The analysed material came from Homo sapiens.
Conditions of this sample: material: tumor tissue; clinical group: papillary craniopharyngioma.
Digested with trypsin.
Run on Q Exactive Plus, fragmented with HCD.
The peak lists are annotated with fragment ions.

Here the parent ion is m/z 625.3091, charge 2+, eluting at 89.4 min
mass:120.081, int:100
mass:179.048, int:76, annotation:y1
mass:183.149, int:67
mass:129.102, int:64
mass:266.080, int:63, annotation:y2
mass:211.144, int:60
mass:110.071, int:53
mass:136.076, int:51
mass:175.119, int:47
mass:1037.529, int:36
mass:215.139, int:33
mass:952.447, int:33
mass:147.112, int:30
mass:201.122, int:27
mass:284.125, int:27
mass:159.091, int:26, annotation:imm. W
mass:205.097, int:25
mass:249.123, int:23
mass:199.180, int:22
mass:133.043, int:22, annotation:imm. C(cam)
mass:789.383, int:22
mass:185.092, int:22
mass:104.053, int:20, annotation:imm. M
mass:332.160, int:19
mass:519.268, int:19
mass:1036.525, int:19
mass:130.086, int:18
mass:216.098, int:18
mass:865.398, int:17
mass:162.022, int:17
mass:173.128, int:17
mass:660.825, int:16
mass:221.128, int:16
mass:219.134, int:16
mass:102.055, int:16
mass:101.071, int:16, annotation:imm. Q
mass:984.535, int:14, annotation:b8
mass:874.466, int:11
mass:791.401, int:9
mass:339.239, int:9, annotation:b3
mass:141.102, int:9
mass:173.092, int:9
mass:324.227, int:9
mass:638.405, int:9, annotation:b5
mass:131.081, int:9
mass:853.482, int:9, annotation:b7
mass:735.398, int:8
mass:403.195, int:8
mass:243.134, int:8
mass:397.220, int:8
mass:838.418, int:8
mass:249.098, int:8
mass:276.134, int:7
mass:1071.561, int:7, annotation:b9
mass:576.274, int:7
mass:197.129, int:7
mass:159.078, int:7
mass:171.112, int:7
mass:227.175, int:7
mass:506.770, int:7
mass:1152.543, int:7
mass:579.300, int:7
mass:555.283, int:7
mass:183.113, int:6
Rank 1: KPIWLSQMSC(cam) (99%)
Modifications: carbamidomethylation on C10
Chemical formula: C55H88N14O15S2
Monoisotopic mass: 1248.5995 Da
Error: +3.3 ppm
Cleavages seen: 5 of 9
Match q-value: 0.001
Protein match: CD5 antigen-like (CD5L, O43866)